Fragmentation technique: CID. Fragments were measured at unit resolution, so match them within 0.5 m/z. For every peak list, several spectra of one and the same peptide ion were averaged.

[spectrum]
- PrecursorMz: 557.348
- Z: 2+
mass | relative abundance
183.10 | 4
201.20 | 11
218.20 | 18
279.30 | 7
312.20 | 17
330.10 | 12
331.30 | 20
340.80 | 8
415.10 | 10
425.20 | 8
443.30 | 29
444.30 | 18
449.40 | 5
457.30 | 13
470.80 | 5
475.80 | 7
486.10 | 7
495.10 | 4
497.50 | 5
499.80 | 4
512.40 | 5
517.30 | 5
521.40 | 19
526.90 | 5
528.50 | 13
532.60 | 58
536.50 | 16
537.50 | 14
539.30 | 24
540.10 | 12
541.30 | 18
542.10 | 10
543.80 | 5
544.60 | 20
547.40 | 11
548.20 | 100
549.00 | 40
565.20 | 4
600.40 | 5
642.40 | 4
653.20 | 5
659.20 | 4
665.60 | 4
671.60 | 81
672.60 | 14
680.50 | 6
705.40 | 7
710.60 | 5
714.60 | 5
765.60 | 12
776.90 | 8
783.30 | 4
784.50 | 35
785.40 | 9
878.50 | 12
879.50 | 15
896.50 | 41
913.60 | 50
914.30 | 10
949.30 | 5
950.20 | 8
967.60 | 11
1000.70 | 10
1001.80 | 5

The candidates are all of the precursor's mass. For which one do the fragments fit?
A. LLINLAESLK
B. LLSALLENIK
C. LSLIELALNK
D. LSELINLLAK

D fits best. Compare the matched b and y ions: 5 for A, 3 for B, 6 for C and 15 for D.

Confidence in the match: 99%
Ions assigned:
y2: 218.20
y3: 331.30
y6: 671.60
y7: 784.50
y8: 913.60
y8(2+): 457.30
y9: 1000.70
b2: 201.20
b3: 330.10
b4: 443.30
b8: 896.50
b9: 967.60
b2-H2O: 183.10
b3-H2O: 312.20
b4-H2O: 425.20
b8-H2O: 878.50
b8-NH3: 879.50
a6: 642.40
p-H2O(2+): 548.20
y6 13C: 672.60
y7 13C: 785.40
y9 13C: 1001.80